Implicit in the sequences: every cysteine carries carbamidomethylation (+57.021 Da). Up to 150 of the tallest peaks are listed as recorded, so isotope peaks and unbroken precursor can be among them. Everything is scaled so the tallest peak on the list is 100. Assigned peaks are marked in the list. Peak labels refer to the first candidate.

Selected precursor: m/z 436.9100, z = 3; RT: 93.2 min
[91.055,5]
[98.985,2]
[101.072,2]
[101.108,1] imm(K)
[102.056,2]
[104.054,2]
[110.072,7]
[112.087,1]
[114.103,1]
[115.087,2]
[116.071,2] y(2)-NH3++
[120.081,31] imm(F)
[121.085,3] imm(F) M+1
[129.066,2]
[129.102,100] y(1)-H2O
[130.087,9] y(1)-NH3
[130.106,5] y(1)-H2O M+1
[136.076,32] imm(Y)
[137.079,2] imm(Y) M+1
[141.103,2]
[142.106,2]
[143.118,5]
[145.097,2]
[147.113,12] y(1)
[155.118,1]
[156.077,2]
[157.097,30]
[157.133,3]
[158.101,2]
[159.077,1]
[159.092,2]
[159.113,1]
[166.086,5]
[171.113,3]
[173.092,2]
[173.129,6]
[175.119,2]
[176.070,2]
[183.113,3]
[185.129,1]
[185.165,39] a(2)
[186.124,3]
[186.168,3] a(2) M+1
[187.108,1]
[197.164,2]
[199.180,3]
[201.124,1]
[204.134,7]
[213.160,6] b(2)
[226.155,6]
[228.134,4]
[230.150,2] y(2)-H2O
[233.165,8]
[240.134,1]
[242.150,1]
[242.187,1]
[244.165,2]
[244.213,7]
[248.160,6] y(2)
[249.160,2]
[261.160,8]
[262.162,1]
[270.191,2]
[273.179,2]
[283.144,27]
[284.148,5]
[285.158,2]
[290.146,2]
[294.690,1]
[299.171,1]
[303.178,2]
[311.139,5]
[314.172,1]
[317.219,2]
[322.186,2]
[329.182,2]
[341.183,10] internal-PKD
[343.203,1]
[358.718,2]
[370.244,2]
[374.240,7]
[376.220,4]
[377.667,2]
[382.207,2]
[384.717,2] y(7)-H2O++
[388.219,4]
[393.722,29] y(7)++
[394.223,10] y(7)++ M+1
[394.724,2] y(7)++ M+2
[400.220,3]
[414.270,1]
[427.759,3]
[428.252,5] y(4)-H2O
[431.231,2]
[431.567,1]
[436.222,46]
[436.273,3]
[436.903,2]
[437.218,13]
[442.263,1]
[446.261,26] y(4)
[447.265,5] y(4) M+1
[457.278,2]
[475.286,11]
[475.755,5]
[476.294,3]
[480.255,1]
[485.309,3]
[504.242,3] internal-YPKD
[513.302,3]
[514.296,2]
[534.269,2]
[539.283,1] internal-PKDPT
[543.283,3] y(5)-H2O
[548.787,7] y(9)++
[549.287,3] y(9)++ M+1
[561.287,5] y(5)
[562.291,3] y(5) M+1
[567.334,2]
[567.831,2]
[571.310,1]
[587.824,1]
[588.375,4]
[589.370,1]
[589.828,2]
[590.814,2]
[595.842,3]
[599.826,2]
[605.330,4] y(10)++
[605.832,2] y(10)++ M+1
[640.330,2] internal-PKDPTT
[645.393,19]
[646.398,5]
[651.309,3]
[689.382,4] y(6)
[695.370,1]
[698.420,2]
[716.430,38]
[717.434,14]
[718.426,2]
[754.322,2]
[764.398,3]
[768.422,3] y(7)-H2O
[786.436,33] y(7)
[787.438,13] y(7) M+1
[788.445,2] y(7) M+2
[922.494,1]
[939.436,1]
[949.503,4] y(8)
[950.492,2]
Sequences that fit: {"VIFYPKDPTTK": "probable"}
Elemental formula: C63H97N13O17
Calculated monoisotopic mass: 1307.7125 Da
Error: -3.3 ppm
Intensity explained: 48%
Residues the ladder does not order: P8-T9

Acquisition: Taxonomy: Homo sapiens. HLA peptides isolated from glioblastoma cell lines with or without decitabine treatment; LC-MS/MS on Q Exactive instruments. Sample conditions: material: glioblastoma cell line cells. For these spectra the fragmentation method was HCD.